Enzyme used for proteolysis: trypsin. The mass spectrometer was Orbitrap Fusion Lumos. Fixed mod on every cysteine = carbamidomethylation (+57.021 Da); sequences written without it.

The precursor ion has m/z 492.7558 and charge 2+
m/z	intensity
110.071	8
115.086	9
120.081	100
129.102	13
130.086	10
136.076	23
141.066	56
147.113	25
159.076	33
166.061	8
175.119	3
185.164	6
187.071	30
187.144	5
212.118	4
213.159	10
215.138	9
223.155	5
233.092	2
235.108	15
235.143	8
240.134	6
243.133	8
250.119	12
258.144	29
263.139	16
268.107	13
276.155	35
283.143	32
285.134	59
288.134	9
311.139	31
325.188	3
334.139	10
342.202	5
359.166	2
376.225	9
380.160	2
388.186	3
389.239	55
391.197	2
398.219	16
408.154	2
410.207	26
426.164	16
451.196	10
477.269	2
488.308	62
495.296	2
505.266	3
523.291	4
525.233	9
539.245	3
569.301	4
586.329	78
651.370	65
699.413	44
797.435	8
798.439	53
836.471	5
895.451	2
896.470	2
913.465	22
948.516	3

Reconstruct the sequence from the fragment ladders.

Neutral mass 983.497 Da (precursor m/z 492.7558, 2+).

Reading the y ions from the C-terminus, with water plus a proton (19.018) as the start:
y1 147.113: +128.095 = K
y2 276.155: +129.042 = E
y3 389.239: +113.084 = L/I
y4 488.308: +99.069 = V
y5 651.370: +163.062 = Y
y6 798.439: +147.069 = F
y7 913.465: +115.026 = D
How far from the last y ion to MH+? 71.04 = A

b series, read from the N-terminus, starting from a proton (1.007):
b? 187.071: +186.064 = a gap that fits W, or A + D, or E + G (order open)
b? 334.139: +147.068 = F

Record: peptide ADFYVLEK, matched; mass 983.496 Da, calculated. The ladders do not distinguish L from I.

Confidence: 99%
Peak assignments: F immonium (120.08); y1-H2O (129.10); y1-NH3 (130.09); Y immonium (136.08); y1 (147.11); a2 (159.08); internal VL-CO (185.16); b2 (187.07); internal VL (213.16); internal LE-CO (215.14); internal YV-CO (235.14); internal LE (243.13); y2-H2O (258.14); internal YV (263.14); y2 (276.16); internal FY-CO (283.14); internal FY (311.14); b3 (334.14); internal VLE (342.20); internal YVL (376.23); y3 (389.24); internal FYV (410.21); internal DFY (426.16); y4 (488.31); internal YVLE (505.27); internal FYVL (523.29); internal DFYV (525.23); y5 (651.37); y6 (798.44); y7-H2O (895.45); y7 (913.47)